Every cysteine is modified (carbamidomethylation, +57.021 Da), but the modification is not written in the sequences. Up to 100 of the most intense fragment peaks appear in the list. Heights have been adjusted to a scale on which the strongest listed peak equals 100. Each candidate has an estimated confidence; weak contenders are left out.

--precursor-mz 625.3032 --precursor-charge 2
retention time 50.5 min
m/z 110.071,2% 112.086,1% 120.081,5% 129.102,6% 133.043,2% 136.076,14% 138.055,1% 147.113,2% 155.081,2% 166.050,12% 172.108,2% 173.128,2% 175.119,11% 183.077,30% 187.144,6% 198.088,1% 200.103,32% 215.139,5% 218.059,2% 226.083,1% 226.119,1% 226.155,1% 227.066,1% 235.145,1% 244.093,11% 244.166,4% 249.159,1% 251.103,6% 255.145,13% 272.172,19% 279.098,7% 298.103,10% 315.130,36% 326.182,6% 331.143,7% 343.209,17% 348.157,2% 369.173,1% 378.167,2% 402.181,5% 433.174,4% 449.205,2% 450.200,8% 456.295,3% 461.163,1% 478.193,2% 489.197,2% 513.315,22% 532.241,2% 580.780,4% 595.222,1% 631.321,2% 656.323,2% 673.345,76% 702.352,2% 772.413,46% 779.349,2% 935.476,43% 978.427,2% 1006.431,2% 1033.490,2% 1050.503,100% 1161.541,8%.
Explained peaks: 175.119 -> y1, 272.172 -> y2, 343.209 -> y3, 456.295 -> y4, 513.315 -> y5, 673.345 -> y6, 772.413 -> y7, 935.476 -> y8, 1050.503 -> y9, 200.103 -> b2, 315.130 -> b3, 478.193 -> b4, 978.427 -> b9, 255.145 -> y2-NH3, 326.182 -> y3-NH3, 656.323 -> y6-NH3, 1161.541 -> y10-NH3, 580.780 -> y10-H2O(2+), 183.077 -> b2-NH3, 298.103 -> b3-NH3, 461.163 -> b4-NH3, 172.108 -> a2, 450.200 -> a4, 218.059 -> internal CG, 244.093 -> internal QD, 251.103 -> internal DY-CO, 279.098 -> internal DY, 331.143 -> internal CGL, 378.167 -> internal DYV, 402.181 -> internal CGLA, 112.086 -> imm(R-NH3), 133.043 -> imm(C(cam)), 136.076 -> imm(Y)
Candidates, best first:
  AQDYVCGLAPR - 99%
Calculated monoisotopic mass: 1248.5921 Da; Share of listed intensity explained: 87%; Bond coverage: 9 of 10; Precursor neutral mass: 1248.592 Da; Residues the ladder does not order: A1-Q2

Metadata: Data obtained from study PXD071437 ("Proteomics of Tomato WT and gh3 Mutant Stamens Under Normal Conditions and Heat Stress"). Species of origin: Solanum lycopersicum. Stamens ground, lysed in SDT buffer, FASP tryptic digestion, nano-UPLC coupled to Q Exactive Plus orbitrap mass spectrometer. Sample details: strain: Micro-Tom; material: stamens from 10 mm floral buds. The peptides come from proteins digested with trypsin.